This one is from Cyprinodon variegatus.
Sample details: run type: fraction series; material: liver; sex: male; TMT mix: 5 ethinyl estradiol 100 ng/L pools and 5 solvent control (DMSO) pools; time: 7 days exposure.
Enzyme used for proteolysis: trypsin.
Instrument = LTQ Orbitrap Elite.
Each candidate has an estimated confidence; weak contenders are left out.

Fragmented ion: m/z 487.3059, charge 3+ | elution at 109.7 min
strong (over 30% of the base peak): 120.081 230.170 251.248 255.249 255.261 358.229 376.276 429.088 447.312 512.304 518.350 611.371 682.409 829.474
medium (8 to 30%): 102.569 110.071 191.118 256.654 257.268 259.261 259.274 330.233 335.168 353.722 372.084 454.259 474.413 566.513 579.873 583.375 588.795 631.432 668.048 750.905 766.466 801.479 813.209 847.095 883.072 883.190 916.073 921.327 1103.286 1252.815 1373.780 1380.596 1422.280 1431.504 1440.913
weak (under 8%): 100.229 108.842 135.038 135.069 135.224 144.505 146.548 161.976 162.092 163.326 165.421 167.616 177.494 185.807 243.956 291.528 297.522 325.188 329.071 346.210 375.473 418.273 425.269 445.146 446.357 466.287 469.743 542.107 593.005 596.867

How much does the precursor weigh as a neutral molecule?
1458.896 Da, i.e. (m/z − 1.00728) × 3.

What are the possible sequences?
[+229.1629]-QPGVAFIAAK[+229.1629]
Estimated confidence: 0.99

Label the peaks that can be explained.
y1 376.28, y2 447.31, y3 518.35, y4 631.43, y6++ 425.27, b1 358.23, b3 512.30, b4 611.37, b5 682.41, b6 829.47, a1 330.23, a4 583.38, a6 801.48, internal PGVA 325.19, imm(F) 120.08, tag ion 230.17

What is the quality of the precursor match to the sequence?
Error in ppm: -0.4 (calculated m/z 487.3061).